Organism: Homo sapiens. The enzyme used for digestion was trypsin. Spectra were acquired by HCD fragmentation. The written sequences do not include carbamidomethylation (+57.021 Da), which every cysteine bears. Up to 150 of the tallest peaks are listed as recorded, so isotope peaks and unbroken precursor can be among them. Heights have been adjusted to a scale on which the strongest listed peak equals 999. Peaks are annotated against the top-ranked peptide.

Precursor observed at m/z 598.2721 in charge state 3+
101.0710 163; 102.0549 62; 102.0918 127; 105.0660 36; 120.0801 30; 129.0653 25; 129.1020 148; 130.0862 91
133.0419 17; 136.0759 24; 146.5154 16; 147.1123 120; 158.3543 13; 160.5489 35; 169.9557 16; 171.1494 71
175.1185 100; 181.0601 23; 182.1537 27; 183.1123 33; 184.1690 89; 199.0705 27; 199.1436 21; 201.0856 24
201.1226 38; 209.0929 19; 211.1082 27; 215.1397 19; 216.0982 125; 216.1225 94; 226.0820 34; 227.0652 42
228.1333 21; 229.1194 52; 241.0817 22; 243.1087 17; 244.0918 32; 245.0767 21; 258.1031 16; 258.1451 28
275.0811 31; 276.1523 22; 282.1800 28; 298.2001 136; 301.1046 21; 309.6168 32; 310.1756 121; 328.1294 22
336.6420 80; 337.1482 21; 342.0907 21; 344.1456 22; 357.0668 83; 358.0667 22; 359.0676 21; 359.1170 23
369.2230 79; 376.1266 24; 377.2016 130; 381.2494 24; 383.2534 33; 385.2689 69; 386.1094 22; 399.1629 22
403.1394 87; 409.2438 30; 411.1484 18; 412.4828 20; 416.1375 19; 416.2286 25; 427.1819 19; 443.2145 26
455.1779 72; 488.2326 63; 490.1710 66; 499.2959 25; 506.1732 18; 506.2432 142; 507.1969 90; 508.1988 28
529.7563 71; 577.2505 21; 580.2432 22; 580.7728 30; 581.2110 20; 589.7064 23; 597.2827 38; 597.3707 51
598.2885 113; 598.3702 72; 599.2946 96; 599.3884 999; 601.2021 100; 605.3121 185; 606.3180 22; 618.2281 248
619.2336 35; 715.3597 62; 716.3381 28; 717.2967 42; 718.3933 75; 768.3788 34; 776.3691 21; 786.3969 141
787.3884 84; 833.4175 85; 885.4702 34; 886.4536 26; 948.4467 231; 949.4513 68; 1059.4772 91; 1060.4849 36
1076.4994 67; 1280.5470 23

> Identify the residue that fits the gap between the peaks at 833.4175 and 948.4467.
A difference of 115.0292 is observed; it matches aspartate (D), residue mass 115.0269.

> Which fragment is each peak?
y1 (147.1123) | y2 (276.1523) | y3 (377.2016) | y4 (506.2432) | y5 (605.3121) | y6 (718.3933) | y7 (833.4175) | y8 (948.4467) | y9 (1076.4994) | b2 (216.0982) | b3 (376.1266) | b4 (490.1710) | b5 (618.2281) | b6 (717.2967) | y1-18 (129.1020) | y1-17 (130.0862) | y2-18 (258.1451) | y4-18 (488.2326) | y9-17 (1059.4772) | y9-18^2+ (529.7563) | b2-17 (199.0705) | b5-17 (601.2021) | internal DDL (344.1456) | internal QDD (359.1170) | internal QCN (403.1394) | internal DDLV (443.2145) | imm(Q) (101.0710) | imm(E) (102.0549) | imm(C(cam)) (133.0419) | y5 13C (606.3180) | b5 13C (619.2336) | y8 13C (949.4513) | y9-17 13C (1060.4849)

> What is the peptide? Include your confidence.
  SQCNQVQDDLVETEK (0.99)

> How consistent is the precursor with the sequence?
The m/z calculates to 598.2721, so the error is 0.0 ppm.

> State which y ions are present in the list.
y1, y2, y3, y4, y5, y6, y7, y8 and y9.